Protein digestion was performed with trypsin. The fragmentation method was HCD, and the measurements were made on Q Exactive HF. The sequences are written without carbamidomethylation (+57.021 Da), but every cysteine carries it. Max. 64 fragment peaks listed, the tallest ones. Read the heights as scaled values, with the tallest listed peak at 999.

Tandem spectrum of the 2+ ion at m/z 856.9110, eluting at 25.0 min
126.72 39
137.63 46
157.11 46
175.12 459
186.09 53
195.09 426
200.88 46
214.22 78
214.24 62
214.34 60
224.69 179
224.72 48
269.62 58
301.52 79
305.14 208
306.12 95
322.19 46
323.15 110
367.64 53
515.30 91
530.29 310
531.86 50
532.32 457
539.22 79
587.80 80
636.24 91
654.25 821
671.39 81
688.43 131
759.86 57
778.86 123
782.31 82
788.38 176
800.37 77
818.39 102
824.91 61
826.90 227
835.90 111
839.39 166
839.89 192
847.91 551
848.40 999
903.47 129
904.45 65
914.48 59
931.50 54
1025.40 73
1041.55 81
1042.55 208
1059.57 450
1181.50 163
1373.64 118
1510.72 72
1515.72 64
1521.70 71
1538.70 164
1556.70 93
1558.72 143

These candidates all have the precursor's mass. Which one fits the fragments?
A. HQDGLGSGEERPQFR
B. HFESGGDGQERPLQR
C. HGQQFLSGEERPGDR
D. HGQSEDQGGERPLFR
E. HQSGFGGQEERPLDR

D fits best. Number of matched b and y ions: 4 for A, 3 for B, 6 for C, 18 for D and 5 for E.

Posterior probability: 99%
Peak labels: 157.11 is y1-H2O | 175.12 is y1 | 186.09 is int(GQ) | 195.09 is b2 | 305.14 is b3-H2O | 306.12 is b3-NH3 | 322.19 is y2 | 323.15 is b3 | 515.30 is y4-NH3 | 530.29 is y9++ | 532.32 is y4 | 539.22 is b5 | 587.80 is y10++ | 636.24 is b6-H2O | 654.25 is b6 | 671.39 is y5-NH3 | 688.43 is y5 | 759.86 is y13++ | 782.31 is b7 | 788.38 is y14++ | 847.91 is precursor-H2O++ | 848.40 is precursor-NH3++ | 914.48 is y8-NH3 | 931.50 is y8 | 1025.40 is b10 | 1041.55 is y9-H2O | 1042.55 is y9-NH3 | 1059.57 is y9 | 1181.50 is b11 | 1373.64 is b13-H2O | 1538.70 is b14 | 1558.72 is y14-NH3